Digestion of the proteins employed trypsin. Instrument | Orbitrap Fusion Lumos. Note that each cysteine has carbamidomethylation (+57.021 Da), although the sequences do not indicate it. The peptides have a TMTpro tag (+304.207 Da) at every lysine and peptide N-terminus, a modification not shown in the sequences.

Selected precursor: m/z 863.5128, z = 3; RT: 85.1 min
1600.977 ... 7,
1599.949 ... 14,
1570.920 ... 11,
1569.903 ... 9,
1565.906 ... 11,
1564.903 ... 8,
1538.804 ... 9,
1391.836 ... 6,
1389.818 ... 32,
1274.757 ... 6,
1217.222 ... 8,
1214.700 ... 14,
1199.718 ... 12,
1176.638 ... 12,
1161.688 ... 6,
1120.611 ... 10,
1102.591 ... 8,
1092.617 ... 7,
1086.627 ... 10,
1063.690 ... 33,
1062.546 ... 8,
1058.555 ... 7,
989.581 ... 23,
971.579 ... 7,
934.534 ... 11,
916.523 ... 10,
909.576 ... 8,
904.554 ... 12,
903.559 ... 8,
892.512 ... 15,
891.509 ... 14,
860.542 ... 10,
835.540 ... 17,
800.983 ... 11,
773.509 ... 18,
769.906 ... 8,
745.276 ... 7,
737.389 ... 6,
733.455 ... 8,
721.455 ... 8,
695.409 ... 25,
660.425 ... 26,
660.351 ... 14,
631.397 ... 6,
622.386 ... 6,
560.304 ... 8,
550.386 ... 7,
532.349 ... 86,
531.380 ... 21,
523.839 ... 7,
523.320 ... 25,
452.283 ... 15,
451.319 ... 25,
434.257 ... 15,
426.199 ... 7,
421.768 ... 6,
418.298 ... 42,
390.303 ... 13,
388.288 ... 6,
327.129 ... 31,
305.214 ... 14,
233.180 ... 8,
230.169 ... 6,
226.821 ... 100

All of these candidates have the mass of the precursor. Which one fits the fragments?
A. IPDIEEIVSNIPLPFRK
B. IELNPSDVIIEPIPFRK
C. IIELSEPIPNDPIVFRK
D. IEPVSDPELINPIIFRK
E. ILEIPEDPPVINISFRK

Choice C, IIELSEPIPNDPIVFRK.

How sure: 99%
Fragment assignments:
ion	m/z
y6++	532.35
b1+	418.30
y6+	1063.69
y9+	1389.82
int. PND	327.13
b3+	660.43
y9++	695.41
y1+	451.32
b6+	989.58
b2+	531.38
b4+	773.51
y4-H2O+	835.54
cleaved tag	305.21
y11+	1599.95
a1+	390.30
b8+	1199.72
b7+	1086.63
b5+	860.54
y6-NH3++	523.84
b6-H2O+	971.58
y8-H2O+	1274.76
y7-NH3+	1161.69